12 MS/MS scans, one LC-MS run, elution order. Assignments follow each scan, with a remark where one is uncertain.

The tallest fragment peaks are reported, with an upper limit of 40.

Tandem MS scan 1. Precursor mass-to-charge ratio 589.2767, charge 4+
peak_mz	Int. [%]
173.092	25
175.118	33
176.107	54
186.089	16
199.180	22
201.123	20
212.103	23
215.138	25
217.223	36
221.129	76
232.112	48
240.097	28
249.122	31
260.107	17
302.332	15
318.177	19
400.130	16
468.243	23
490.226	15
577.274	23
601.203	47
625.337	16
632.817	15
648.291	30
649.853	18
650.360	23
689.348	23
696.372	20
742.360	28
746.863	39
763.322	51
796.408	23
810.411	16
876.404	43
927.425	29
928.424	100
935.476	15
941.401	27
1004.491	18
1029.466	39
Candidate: QQC(+57.02)SDLKDEMIKLDSANNDK at M+2, high
Fragment ions: 490.226 -> y4, 648.291 -> y6, 763.322 -> y7, 876.404 -> y8, 1004.491 -> y9, 689.348 -> y12²⁺, 746.863 -> y13²⁺, 240.097 -> b2-NH3, 400.130 -> b3-NH3, 601.203 -> b5-H2O

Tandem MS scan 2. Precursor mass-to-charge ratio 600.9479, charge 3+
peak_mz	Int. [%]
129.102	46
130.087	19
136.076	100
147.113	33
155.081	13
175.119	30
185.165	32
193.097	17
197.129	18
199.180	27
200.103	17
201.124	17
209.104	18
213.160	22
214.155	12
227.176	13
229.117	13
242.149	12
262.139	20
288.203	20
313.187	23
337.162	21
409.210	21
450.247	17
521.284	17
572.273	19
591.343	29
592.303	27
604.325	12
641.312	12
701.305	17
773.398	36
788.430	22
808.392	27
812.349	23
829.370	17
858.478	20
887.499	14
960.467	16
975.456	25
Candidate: AHQLATEGYQEYFDK at M+1, very high
Fragment ions: 147.113 -> y1, 262.139 -> y2, 409.210 -> y3, 572.273 -> y4, 701.305 -> y5, 829.370 -> y6, 209.104 -> b2, 337.162 -> b3, 450.247 -> b4, 521.284 -> b5, 808.392 -> b8, 129.102 -> y1-H2O, 130.087 -> y1-NH3, 812.349 -> y6-NH3, 604.325 -> b6-H2O, 214.155 -> QL-CO internal, 242.149 -> QL internal, 313.187 -> QLA internal, 136.076 -> imm(Y)

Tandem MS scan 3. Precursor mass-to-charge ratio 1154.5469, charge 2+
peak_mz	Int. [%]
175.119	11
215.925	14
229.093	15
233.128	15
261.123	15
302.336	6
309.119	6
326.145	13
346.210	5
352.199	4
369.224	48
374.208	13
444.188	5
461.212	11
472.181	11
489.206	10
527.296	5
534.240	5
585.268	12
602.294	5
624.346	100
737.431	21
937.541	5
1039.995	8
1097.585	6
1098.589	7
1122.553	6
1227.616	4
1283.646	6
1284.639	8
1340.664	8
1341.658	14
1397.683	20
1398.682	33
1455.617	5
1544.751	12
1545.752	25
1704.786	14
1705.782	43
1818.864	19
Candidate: NNPYLC(+57.02)FGGGEC(+57.02)TVLPGTPPR at M+2, very high
Fragment ions: 175.119 -> y1, 369.224 -> y3, 527.296 -> y5, 624.346 -> y6, 737.431 -> y7, 937.541 -> y9, 1097.585 -> y10, 1283.646 -> y12, 1340.664 -> y13, 1397.683 -> y14, 1544.751 -> y15, 1704.786 -> y16, 229.093 -> b2, 326.145 -> b3, 489.206 -> b4, 602.294 -> b5, 352.199 -> y3-NH3, 309.119 -> b3-NH3, 472.181 -> b4-NH3, 585.268 -> b5-NH3, 461.212 -> a4, 233.128 -> PY-CO internal, 261.123 -> PY internal, 374.208 -> PYL internal, 534.240 -> PYLC(+57.02) internal, 1098.589 -> y10 M+1, 1341.658 -> y13 M+1, 1398.682 -> y14 M+1, 1545.752 -> y15 M+1, 1705.782 -> y16 M+1

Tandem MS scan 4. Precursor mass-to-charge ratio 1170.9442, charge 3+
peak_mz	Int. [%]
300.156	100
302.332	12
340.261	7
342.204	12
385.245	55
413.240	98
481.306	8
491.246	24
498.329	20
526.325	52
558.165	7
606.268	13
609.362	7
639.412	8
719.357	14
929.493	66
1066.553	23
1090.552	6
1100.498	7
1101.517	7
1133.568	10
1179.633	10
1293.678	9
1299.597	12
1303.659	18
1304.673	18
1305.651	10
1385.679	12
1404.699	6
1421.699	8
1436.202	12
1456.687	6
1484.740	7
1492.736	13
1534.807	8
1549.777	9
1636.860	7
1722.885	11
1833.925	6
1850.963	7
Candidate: IADIIITNENFSSLQQSTLQNLHPILDQSEK at M+1, very high
Fragment ions: 491.246 -> y4, 606.268 -> y5, 719.357 -> y6, 929.493 -> y8, 1066.553 -> y9, 1179.633 -> y10, 1293.678 -> y11, 1534.807 -> y13, 1722.885 -> y15, 1850.963 -> y16, 1133.568 -> y20²⁺, 1385.679 -> y24²⁺, 1436.202 -> y25²⁺, 1492.736 -> y26²⁺, 300.156 -> b3, 413.240 -> b4, 526.325 -> b5, 639.412 -> b6, 1404.699 -> y12-NH3, 1833.925 -> y16-NH3, 385.245 -> a4, 498.329 -> a5, 340.261 -> III internal, 342.204 -> DII internal

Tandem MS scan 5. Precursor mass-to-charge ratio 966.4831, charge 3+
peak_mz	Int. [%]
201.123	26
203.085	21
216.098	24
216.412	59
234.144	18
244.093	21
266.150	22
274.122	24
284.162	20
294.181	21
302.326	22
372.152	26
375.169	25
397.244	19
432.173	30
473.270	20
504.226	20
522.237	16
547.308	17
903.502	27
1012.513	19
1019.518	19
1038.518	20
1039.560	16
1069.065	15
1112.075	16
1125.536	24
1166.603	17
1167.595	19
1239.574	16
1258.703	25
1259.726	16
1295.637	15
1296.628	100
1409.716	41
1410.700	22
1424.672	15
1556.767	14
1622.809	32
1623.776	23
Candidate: STNEQLSLTLSVAQQ(+0.98)EFENTKAELSK at M+1, low; STNEQLSLTLSVAQ(+0.98)QEFENTKAELSK at M+1, very low; STNEQLSLTLSVAQQEFEN(+0.98)TKAELSK at M+1, very low; STNEQ(+0.98)LSLTLSVAQQEFENTKAELSK at M+1, very low
Fragment ions (best match): 234.144 -> y2, 547.308 -> y5, 1019.518 -> y9, 1166.603 -> y10, 1295.637 -> y11, 1424.672 -> y12, 1623.776 -> y14, 1012.513 -> y18²⁺, 1069.065 -> y19²⁺, 432.173 -> b4

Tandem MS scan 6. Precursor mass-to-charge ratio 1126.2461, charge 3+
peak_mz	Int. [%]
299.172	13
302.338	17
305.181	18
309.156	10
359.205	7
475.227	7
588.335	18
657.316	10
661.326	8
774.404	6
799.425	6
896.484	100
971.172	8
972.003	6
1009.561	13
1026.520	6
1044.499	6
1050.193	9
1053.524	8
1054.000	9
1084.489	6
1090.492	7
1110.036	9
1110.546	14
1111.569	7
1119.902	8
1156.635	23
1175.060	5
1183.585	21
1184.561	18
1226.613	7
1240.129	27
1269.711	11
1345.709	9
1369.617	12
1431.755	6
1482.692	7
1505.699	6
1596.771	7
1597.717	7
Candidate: NIASQFGNHDVADLLANSTHLFLPPNPSVSAK at M+2, high
Fragment ions: 305.181 -> y3, 588.335 -> y6, 799.425 -> y8, 896.484 -> y9, 1009.561 -> y10, 1156.635 -> y11, 1269.711 -> y12, 299.172 -> b3, 661.326 -> b6, 1084.489 -> b10, 1369.617 -> b13, 1482.692 -> b14, 1053.524 -> b20²⁺, 1110.036 -> b21²⁺, 1183.585 -> b22²⁺, 1240.129 -> b23²⁺, 1044.499 -> b20-H2O²⁺, 1175.060 -> b22-NH3²⁺, 1119.902 -> precursor-NH3³⁺, 309.156 -> PPN internal, 1110.546 -> b21²⁺ M+1

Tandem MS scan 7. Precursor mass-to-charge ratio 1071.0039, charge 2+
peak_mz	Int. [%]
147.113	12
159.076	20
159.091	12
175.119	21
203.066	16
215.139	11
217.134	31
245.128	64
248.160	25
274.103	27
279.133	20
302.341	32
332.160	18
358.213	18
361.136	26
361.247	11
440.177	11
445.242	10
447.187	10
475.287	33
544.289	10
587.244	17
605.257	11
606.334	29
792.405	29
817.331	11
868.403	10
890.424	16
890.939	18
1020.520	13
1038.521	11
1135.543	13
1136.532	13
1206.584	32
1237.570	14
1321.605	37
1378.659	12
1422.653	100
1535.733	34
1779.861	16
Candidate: SADSPFITDADDLWMNITK at M+1, very high
Fragment ions: 147.113 -> y1, 248.160 -> y2, 361.247 -> y3, 475.287 -> y4, 606.334 -> y5, 792.405 -> y6, 1020.520 -> y8, 1135.543 -> y9, 1206.584 -> y10, 1321.605 -> y11, 1422.653 -> y12, 1535.733 -> y13, 1779.861 -> y15, 890.424 -> y15²⁺, 159.076 -> b2, 274.103 -> b3, 361.136 -> b4, 605.257 -> b6, 440.177 -> b5-H2O, 587.244 -> b6-H2O, 203.066 -> DS internal, 215.139 -> IT internal, 217.134 -> PF-CO internal, 245.128 -> PF internal, 332.160 -> SPF internal, 358.213 -> PFI internal, 445.242 -> SPFI internal, 447.187 -> DSPF internal, 159.091 -> imm(W)

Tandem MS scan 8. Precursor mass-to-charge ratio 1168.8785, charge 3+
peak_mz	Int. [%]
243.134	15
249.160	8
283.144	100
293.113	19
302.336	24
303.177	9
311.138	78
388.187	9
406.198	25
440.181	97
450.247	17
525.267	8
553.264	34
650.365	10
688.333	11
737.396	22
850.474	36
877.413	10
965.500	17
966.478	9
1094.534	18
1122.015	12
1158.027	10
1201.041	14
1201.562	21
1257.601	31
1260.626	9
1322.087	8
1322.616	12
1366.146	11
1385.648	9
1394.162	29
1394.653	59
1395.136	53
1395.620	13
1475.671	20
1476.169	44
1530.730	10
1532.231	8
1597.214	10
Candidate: FYELYGSELSAGSDRPAEC(+57.02)IYEDISTVFAGR at M+2, very high
Fragment ions: 303.177 -> y3, 450.247 -> y4, 650.365 -> y6, 737.396 -> y7, 850.474 -> y8, 965.500 -> y9, 1094.534 -> y10, 1257.601 -> y11, 1530.730 -> y13, 1122.015 -> y20²⁺, 1201.041 -> y22²⁺, 1394.162 -> y26²⁺, 1475.671 -> y27²⁺, 1532.231 -> y28²⁺, 311.138 -> b2, 440.181 -> b3, 553.264 -> b4, 1385.648 -> y26-NH3²⁺, 283.144 -> a2, 525.267 -> a4, 243.134 -> EL internal, 293.113 -> YE internal, 388.187 -> YEL-H2O internal, 406.198 -> YEL internal, 1394.653 -> y26²⁺ M+1, 1476.169 -> y27²⁺ M+1

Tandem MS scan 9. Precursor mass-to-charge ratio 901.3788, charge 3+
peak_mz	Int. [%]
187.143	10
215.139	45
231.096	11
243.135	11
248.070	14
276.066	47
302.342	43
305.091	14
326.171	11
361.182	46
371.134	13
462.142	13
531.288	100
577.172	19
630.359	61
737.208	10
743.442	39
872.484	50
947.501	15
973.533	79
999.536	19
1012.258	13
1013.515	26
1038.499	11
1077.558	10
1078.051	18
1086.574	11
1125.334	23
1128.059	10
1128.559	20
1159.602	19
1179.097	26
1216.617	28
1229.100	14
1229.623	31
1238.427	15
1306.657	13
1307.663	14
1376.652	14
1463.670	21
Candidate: DC(+57.02)WDC(+57.02)DC(+57.02)LLSC(+57.02)GWTEIVGIADR at M+1, very high
Fragment ions: 361.182 -> y3, 531.288 -> y5, 630.359 -> y6, 743.442 -> y7, 872.484 -> y8, 973.533 -> y9, 1159.602 -> y10, 1216.617 -> y11, 1376.652 -> y12, 1463.670 -> y13, 276.066 -> b2, 462.142 -> b3, 577.172 -> b4, 737.208 -> b5, 1012.258 -> b7, 1125.334 -> b8, 1238.427 -> b9, 248.070 -> a2, 215.139 -> EI-CO internal, 231.096 -> TE internal, 243.135 -> EI internal, 305.091 -> SC(+57.02)G internal

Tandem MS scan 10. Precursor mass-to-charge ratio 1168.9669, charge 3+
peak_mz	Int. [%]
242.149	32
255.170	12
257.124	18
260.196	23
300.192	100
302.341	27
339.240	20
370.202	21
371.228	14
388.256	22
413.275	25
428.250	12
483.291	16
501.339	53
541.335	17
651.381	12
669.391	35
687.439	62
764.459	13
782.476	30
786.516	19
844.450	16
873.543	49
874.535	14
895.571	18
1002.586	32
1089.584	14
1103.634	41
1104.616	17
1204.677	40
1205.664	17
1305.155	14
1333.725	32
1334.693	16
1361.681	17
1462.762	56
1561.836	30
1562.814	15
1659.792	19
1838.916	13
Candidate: SLVLQQIISSEEPLKNYVEETTESVSVLQLK at M+1, very high
Fragment ions: 260.196 -> y2, 388.256 -> y3, 501.339 -> y4, 687.439 -> y6, 786.516 -> y7, 873.543 -> y8, 1002.586 -> y9, 1103.634 -> y10, 1204.677 -> y11, 1333.725 -> y12, 1462.762 -> y13, 1561.836 -> y14, 1838.916 -> y16, 1305.155 -> y23²⁺, 300.192 -> b3, 413.275 -> b4, 541.335 -> b5, 669.391 -> b6, 782.476 -> b7, 895.571 -> b8, 371.228 -> y3-NH3, 651.381 -> b6-H2O, 764.459 -> b7-H2O, 242.149 -> LQ internal, 257.124 -> QQ internal, 339.240 -> PLK internal, 428.250 -> SVLQ internal, 483.291 -> LQQI internal

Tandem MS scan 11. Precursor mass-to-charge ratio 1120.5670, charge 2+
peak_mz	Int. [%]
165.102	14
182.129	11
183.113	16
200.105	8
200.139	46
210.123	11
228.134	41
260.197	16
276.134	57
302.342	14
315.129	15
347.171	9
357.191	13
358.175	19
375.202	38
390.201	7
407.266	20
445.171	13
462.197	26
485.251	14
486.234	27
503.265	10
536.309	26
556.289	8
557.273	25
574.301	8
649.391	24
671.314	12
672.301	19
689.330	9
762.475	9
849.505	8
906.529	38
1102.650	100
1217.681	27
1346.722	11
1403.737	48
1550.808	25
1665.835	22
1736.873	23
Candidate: QVFQADFGEDPVGSIIEFLK at M+1, very high
Fragment ions: 260.197 -> y2, 407.266 -> y3, 536.309 -> y4, 649.391 -> y5, 762.475 -> y6, 849.505 -> y7, 906.529 -> y8, 1102.650 -> y10, 1217.681 -> y11, 1346.722 -> y12, 1403.737 -> y13, 1550.808 -> y14, 1665.835 -> y15, 1736.873 -> y16, 228.134 -> b2, 375.202 -> b3, 503.265 -> b4, 574.301 -> b5, 689.330 -> b6, 210.123 -> b2-H2O, 357.191 -> b3-H2O, 358.175 -> b3-NH3, 485.251 -> b4-H2O, 486.234 -> b4-NH3, 556.289 -> b5-H2O, 557.273 -> b5-NH3, 671.314 -> b6-H2O, 672.301 -> b6-NH3, 200.139 -> a2, 200.105 -> QA internal, 276.134 -> FQ internal, 315.129 -> QAD internal, 347.171 -> FQA internal, 390.201 -> IEF internal, 462.197 -> FQAD internal

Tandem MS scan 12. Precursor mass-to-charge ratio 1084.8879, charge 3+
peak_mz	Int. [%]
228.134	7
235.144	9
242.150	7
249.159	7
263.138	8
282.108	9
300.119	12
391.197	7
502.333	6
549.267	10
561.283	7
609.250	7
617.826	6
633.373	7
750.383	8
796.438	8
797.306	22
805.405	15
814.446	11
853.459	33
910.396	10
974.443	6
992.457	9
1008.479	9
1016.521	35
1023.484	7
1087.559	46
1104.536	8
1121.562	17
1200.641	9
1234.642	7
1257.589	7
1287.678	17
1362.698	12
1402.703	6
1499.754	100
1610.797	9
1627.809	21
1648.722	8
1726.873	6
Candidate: IYSANPFTNLLQYVQPDSIAYGYMTLLR at M+1, very high
Fragment ions: 502.333 -> y4, 633.373 -> y5, 796.438 -> y6, 853.459 -> y7, 1016.521 -> y8, 1087.559 -> y9, 1200.641 -> y10, 1287.678 -> y11, 1402.703 -> y12, 1499.754 -> y13, 750.383 -> y13²⁺, 1627.809 -> y14, 1726.873 -> y15, 549.267 -> b5, 1008.479 -> b9, 1121.562 -> b10, 1234.642 -> b11, 1362.698 -> b12, 1610.797 -> y14-NH3, 805.405 -> y14-H2O²⁺, 1104.536 -> b10-NH3, 249.159 -> a2, 228.134 -> NL internal, 235.144 -> YV-CO internal, 242.150 -> LQ internal, 263.138 -> YV internal, 282.108 -> PDS-H2O internal, 300.119 -> PDS internal, 391.197 -> QYV internal

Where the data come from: Organism of origin: Giardia duodenalis assemblage B. Sample conditions: strain: WBC6; material: trophozoites; genotype: wild type (untransfected); medium: modified TYI-S-33. The sample was digested using trypsin. Instrument and fragmentation method: Q Exactive HF, HCD.